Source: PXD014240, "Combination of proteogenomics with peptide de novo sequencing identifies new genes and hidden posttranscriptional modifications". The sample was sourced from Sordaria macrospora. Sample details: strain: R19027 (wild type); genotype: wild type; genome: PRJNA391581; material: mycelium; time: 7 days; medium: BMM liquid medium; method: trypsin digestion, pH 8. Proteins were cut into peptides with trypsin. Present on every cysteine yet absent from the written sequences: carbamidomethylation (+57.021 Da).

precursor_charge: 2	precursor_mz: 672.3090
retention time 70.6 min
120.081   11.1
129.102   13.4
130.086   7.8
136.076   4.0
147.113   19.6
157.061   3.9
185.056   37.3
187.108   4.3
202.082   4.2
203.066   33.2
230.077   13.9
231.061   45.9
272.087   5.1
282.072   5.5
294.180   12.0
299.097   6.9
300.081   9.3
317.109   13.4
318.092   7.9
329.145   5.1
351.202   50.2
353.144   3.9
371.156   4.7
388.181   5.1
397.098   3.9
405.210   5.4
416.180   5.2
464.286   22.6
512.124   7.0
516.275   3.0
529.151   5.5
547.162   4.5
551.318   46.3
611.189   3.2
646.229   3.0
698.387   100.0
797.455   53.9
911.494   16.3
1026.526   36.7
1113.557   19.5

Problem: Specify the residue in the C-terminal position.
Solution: The residue is lysine (K).

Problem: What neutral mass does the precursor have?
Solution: From (m/z − 1.00728) × 2 we get 1342.603 Da.

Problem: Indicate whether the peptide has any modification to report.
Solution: Reportable modification: yes; deamidation on N4.

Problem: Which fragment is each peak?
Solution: imm(F) = 120.081 | y1-18 = 129.102 | y1-17 = 130.086 | y1 = 147.113 | internal-N(+0.98)N-28 = 202.082 | a2 = 203.066 | internal-N(+0.98)N = 230.077 | b2 = 231.061 | y2 = 294.180 | internal-SN(+0.98)N-18 = 299.097 | b3-18 = 300.081 | internal-SN(+0.98)N = 317.109 | b3 = 318.092 | internal-N(+0.98)NV = 329.145 | y3 = 351.202 | internal-FSIG = 405.210 | internal-SN(+0.98)NV = 416.180 | y4 = 464.286 | b5-18 = 529.151 | b5 = 547.162 | y5 = 551.318 | b6 = 646.229 | y6 = 698.387 | y7 = 797.455 | y8 = 911.494 | y9 = 1026.526 | y10 = 1113.557

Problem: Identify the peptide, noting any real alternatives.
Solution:
  DDSN(+0.98)NVFSIGFK: 98%

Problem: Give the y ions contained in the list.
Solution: y1, y2, y3, y4, y5, y6, y7, y8, y9 and y10.